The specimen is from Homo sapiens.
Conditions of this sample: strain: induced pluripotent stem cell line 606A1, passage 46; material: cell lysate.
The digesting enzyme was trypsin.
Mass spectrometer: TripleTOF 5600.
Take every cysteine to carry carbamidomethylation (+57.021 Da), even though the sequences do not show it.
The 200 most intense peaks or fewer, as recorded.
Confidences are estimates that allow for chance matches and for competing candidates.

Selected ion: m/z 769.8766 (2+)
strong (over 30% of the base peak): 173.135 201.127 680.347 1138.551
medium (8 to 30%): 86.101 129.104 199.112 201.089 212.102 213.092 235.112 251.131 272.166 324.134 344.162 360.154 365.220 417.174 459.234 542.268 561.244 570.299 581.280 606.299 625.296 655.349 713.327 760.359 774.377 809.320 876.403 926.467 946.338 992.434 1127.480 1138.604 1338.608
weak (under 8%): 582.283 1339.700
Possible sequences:
#1 KQNNGAFNETLFR (probable)
Chemical formula: C67H103N21O21
Calculated mass: 1537.7637 Da
Precursor mass error: -16.3 ppm
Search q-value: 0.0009
Taxon: Homo sapiens
Measured neutral mass: 1537.739 Da
Residues the ladder does not order: K1-G5, N8-R13
Fragment annotation: 542.27 (b5), 760.36 (b7), 926.47 (y7)